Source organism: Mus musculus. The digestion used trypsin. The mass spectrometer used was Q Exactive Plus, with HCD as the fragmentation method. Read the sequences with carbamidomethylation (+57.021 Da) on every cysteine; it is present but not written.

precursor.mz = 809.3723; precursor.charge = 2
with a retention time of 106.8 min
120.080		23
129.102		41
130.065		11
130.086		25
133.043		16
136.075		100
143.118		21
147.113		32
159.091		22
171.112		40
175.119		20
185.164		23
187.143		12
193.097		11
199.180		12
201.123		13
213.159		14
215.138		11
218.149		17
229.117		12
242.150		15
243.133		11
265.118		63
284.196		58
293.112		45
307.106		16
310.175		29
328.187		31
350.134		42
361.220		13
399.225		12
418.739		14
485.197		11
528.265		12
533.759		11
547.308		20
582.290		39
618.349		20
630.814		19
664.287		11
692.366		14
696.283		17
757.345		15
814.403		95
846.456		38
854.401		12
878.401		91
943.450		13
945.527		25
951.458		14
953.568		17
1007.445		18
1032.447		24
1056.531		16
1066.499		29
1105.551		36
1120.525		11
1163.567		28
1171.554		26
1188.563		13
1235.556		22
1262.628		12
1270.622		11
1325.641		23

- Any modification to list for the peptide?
  No.

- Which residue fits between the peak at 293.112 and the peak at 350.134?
  Observed 57.022, residue mass 57.021, matched to glycine (G).

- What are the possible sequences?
  YEGYCVDLASEIAK (prob. 90%)

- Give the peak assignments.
  y(1)-H2O	129.102
y(1)-NH3	130.086
imm(C(cam))	133.043
imm(Y)	136.075
y(1)	147.113
y(2)-NH3	201.123
y(2)	218.149
a(2)	265.118
b(2)	293.112
int(VDL)	328.187
b(3)	350.134
int(VDLA)	399.225
y(5)	547.308
y(6)	618.349
y(8)	846.456
y(9)	945.527
y(10)	1105.551
y(12)	1325.641
Probable second peptide in the scan: AVLVDLEPGTM[Oxidation]DSVR/2 at m/z 809.41, with b(2) 171.112, y(1) 175.119, b(3) 284.196, y(3) 361.220, y(8) 878.401, y(9) 1007.445, y(10) 1120.525, y(11) 1235.556